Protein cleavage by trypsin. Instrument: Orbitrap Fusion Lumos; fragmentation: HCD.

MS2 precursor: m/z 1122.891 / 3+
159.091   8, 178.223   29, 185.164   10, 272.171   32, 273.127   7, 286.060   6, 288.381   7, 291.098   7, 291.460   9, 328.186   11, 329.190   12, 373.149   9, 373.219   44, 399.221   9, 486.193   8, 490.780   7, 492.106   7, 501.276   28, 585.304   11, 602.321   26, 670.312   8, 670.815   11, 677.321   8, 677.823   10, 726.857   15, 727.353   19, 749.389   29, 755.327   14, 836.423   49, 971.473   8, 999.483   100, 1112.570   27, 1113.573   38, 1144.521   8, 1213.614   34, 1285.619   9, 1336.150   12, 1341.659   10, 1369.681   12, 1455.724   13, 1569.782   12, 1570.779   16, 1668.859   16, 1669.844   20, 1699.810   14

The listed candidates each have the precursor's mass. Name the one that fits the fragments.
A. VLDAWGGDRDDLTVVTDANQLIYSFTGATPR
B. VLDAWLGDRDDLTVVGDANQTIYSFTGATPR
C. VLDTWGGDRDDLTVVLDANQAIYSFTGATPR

B; VLDAWLGDRDDLTVVGDANQTIYSFTGATPR.

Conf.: 99%
Fragment matches: 272.171: y2; 373.219: y3; 501.276: y5; 602.321: y6; 749.389: y7; 836.423: y8; 999.483: y9; 1112.570: y10; 1213.614: y11; 1341.659: y12; 1455.724: y13; 328.186: b3; 399.221: b4; 585.304: b5; 1369.681: b12; 1569.782: b14; 1668.859: b15; 726.857: b13-H2O++; 727.353: b13-NH3++; 185.164: a2; 373.149: internal DAW; 159.091: Imm-W; 1113.573: y10 iso1; 1570.779: b14 iso1